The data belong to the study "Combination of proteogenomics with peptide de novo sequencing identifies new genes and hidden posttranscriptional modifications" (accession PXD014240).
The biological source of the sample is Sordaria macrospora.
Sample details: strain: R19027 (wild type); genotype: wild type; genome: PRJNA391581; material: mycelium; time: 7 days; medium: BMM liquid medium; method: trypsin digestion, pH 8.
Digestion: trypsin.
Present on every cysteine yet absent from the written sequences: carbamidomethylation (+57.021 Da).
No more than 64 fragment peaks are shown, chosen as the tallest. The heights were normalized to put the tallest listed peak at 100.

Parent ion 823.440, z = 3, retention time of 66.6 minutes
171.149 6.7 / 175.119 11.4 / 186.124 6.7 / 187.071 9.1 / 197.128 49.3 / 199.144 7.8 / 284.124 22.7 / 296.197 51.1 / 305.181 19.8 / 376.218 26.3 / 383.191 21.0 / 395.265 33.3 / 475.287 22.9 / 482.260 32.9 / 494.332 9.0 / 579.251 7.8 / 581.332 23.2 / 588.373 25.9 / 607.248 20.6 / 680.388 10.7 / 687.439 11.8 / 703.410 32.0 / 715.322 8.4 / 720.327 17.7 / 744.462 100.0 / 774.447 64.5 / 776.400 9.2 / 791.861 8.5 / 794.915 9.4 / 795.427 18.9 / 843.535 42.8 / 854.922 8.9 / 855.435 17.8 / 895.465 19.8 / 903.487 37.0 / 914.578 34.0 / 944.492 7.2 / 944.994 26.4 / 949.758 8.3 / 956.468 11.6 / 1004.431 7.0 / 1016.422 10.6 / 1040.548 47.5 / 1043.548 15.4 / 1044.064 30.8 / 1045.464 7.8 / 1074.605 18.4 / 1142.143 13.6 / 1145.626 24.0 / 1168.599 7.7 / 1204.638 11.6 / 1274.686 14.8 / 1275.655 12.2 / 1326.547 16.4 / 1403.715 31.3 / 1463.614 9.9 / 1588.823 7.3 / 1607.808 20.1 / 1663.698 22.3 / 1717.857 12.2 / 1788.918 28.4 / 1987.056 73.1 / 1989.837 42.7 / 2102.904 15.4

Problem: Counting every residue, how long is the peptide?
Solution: 25 amino acid residues.

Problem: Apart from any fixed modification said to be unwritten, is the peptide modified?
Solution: Modifications to report: none.

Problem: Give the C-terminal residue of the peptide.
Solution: K = lysine.

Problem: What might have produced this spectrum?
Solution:
* GEPVVVVAEGKEEACAVGVLVAGTK (confidence 99%)

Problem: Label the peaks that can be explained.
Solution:
171.15 → VV-28 internal
186.12 → GK internal
187.07 → b2
197.13 → PV internal
199.14 → VV internal
284.12 → b3
296.20 → PVV internal
305.18 → y3
376.22 → y4
383.19 → b4
395.27 → PVVV internal
475.29 → y5
482.26 → b5
494.33 → PVVVV internal
581.33 → b6
588.37 → y6
680.39 → b7
687.44 → y7
744.46 → y8
794.92 → y16^2+
843.54 → y9
914.58 → y10
944.49 → y19^2+
1043.55 → y21^2+
1074.61 → y11
1145.63 → y12
1274.69 → y13
1403.72 → y14
1588.82 → y16
1717.86 → y17
1788.92 → y18
1987.06 → y20

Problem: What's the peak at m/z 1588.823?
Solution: The m/z 1588.823 peak is y16, meaning the last 16 residues (GKEEACAVGVLVAGTK), charge 1+.